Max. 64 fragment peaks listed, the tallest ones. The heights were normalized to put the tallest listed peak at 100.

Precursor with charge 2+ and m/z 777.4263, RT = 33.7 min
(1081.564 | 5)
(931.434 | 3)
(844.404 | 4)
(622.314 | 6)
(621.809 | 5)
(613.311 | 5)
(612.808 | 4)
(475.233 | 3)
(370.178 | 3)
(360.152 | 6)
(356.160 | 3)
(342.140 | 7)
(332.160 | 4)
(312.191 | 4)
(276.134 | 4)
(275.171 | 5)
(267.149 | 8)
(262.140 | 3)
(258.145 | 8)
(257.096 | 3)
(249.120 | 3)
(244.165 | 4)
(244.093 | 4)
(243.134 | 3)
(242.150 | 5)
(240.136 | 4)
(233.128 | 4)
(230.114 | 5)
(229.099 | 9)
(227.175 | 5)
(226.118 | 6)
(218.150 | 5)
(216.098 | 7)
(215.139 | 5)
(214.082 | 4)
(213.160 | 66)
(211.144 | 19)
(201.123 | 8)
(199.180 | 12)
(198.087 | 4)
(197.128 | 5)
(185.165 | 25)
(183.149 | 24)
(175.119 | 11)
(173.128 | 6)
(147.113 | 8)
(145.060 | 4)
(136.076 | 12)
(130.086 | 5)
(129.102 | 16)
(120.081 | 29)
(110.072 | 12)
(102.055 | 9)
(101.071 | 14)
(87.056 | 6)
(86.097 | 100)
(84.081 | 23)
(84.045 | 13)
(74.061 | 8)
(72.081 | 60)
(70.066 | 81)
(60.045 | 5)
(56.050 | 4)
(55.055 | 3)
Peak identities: 147.113 y1; 262.140 y2; 844.404 y7; 931.434 y8; 621.809 y11++; 213.160 b2; 129.102 y1-H2O; 130.086 y1-NH3; 612.808 y11-H2O++; 185.165 a2; 183.149 internal-PL-CO; 197.128 internal-VP; 211.144 internal-PL; 215.139 internal-LT; 242.150 internal-QL; 312.191 internal-PLT; 60.045 imm. S; 70.066 imm. P; 72.081 imm. V; 74.061 imm. T; 84.045 imm. E-H2O; 84.081 imm. K-NH3; 86.097 imm. L/I; 101.071 imm. Q; 102.055 imm. E; 613.311 y11-H2O++ isotope; 622.314 y11++ isotope
First choice: VLVPLTSPDEQLDK
Match probability: 0.90
Cleavages seen: 6 of 13 | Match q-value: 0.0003 | Observed mass: 1552.838 Da | Stretches of unproven order: V1-L2, P4-T6, P8-L12

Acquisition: Protease for the digest: trypsin. The instrument in this experiment was Q Exactive HF; ions were fragmented by HCD.